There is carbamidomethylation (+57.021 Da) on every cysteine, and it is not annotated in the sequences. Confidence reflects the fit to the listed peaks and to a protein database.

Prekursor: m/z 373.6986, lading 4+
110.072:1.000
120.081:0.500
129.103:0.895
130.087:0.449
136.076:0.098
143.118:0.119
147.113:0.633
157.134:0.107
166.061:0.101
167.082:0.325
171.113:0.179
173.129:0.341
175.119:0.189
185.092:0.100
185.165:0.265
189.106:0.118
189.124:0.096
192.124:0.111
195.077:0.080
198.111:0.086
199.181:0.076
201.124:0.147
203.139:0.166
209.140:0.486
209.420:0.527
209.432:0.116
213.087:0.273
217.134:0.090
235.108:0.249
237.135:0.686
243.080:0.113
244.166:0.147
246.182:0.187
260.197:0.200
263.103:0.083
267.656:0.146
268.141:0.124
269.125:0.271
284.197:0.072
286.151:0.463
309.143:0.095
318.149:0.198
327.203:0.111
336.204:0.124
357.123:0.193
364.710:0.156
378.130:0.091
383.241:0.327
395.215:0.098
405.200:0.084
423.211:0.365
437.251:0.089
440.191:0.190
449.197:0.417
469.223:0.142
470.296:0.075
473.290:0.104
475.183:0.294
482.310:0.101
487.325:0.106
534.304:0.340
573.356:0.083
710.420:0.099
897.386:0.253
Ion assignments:
147.113  y_1
246.182  y_2
383.241  y_3
192.124  y_3(2+)
482.310  y_4
710.420  y_6
286.151  b_2
423.211  b_3
318.149  b_5(2+)
897.386  b_7
449.197  b_7(2+)
129.103  y_1-H2O
130.087  y_1-NH3
268.141  b_2-H2O
269.125  b_2-NH3
405.200  b_3-H2O
309.143  b_5-H2O(2+)
440.191  b_7-H2O(2+)
395.215  a_3
185.092  internal-PD-CO
209.140  internal-VH-CO
213.087  internal-PD
235.108  internal-DF-CO
237.135  internal-VH
263.103  internal-DF
336.204  internal-VHV
378.130  internal-DFD
475.183  internal-PDFD
110.072  Imm-H
120.081  Imm-F
Possible peptides:
* ERHPDFDIVHVK: near certain
Modified residues: none; Formula: C67H102N20O19; Mass error: +1.5 ppm; Explained intensity: 64%; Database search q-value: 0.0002; Observed mass: 1490.765 Da

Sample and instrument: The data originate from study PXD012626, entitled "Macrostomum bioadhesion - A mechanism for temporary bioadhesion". Taxonomy: Macrostomum lignano. Recorded for this sample: strain: DV1; material: tail tissue; extract: deglycosylated. Proteolytic enzyme: trypsin. Precursors were fragmented using HCD; instrument: Q Exactive.